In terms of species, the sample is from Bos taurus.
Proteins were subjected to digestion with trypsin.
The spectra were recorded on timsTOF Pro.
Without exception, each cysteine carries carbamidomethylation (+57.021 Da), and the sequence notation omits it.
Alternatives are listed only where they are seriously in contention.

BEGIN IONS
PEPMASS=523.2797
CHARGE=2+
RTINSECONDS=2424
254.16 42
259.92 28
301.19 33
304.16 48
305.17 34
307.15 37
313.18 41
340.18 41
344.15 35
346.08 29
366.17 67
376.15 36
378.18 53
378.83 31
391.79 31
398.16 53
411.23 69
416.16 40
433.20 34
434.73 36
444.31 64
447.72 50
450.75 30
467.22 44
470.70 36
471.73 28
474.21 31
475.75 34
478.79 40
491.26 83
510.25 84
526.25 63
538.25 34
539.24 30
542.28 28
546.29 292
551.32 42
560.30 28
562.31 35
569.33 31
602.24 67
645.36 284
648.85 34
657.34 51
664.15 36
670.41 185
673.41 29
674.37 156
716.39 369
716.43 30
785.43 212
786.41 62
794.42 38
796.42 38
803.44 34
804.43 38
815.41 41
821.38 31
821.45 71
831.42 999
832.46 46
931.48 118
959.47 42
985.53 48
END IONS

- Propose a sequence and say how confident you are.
  TLDAVLEER
Match probability: 0.99

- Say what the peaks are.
    304.16 y2
  433.20 y3
  546.29 y4
  645.36 y5
  716.39 y6
  831.42 y7

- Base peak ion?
  m/z 831.42 represents y7, namely the last 7 residues (DAVLEER), charge 1+.

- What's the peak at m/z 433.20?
  Peak m/z 433.20 -> y3: the last 3 residues (EER), charge 1+.

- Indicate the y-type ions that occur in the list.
  y2, y3, y4, y5, y6 and y7.

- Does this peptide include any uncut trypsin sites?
  No.